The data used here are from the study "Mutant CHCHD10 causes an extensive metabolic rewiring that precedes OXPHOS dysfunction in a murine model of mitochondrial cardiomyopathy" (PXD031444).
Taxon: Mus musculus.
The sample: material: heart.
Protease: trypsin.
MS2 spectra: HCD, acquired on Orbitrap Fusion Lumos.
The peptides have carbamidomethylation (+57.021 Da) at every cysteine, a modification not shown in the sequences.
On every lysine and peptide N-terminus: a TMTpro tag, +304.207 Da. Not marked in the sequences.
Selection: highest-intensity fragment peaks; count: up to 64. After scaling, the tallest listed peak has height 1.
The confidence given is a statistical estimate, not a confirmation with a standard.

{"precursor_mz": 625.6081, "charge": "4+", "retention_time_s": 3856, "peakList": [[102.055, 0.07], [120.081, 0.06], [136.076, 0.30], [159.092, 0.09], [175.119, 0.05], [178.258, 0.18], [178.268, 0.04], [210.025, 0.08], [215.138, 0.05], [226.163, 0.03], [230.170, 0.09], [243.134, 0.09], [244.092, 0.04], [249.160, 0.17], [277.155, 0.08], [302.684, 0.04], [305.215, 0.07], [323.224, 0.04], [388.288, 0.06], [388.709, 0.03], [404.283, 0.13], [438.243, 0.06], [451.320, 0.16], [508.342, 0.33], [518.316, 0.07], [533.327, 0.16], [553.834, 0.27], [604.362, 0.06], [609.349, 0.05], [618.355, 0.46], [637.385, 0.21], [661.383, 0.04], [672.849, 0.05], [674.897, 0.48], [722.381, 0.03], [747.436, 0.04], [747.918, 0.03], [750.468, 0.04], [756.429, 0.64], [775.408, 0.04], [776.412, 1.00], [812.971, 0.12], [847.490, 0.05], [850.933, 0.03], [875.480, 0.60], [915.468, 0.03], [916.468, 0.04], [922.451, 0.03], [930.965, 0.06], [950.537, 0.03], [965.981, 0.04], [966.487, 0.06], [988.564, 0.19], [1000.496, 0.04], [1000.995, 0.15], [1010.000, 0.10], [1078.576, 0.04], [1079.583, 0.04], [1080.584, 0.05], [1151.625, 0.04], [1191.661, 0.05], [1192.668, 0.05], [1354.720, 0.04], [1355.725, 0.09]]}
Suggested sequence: VEAGDVIYIEANSGAVKR 0.99
Modified residues: only the fixed ones; Precursor mass error: +1.7 ppm; Explained intensity: 66%; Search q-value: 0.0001; Source protein: RuvB-like 1 (Ruvbl1, P60122); Position in protein: 185-202; Taxon: Mus musculus; Measured neutral mass: 2498.403 Da
Interpreted peaks:
  102.055 Imm-E
  136.076 Imm-Y
  175.119 y1
  215.138 internal IE-CO
  243.134 internal IE
  244.092 internal AGD
  249.160 internal IY-CO
  277.155 internal IY
  305.215 tag ion
  404.283 b1
  518.316 y7²⁺
  533.327 b2
  553.834 y8²⁺
  604.362 b3
  609.349 y9-H2O²⁺
  618.355 y9²⁺
  661.383 b4
  674.897 y10²⁺
  747.918 y11-NH3²⁺
  756.429 y11²⁺
  776.412 b5
  812.971 y12²⁺
  847.490 a6
  875.480 b6
  988.564 b7
  1151.625 b8